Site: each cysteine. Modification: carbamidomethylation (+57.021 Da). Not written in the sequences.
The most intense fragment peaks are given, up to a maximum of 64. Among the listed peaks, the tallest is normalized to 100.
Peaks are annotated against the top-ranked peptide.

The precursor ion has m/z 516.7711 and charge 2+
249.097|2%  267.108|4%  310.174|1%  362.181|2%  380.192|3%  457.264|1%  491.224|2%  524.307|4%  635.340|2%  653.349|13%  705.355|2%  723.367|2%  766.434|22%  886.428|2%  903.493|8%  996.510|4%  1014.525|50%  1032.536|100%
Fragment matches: 310.174 [y2]; 524.307 [y3]; 653.349 [y4]; 766.434 [y5]; 903.493 [y6]; 267.108 [b2]; 380.192 [b3]; 723.367 [b5]; 886.428 [b6]; 635.340 [y4-H2O]; 249.097 [b2-H2O]; 491.224 [b4-H2O]; 705.355 [b5-H2O]; 1032.536 [precursor]; 457.264 [int IEK[hydroxyisobutyryl]]
Likeliest peptide: EHIEK[hydroxyisobutyryl]YK
Match confidence: probable
Theoretical neutral mass: 1031.5288 Da; Error: -1.1 ppm; Explained intensity: 75%; Observed mass: 1031.528 Da; Residues the ladder does not order: none

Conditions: The sample derives from Mus musculus. Recorded for this sample: material: kidney. Proteolysis was carried out with trypsin. Instrument: timsTOF Pro. Fragment m/z values are singly charged equivalents where a charge could be assigned, and as recorded otherwise.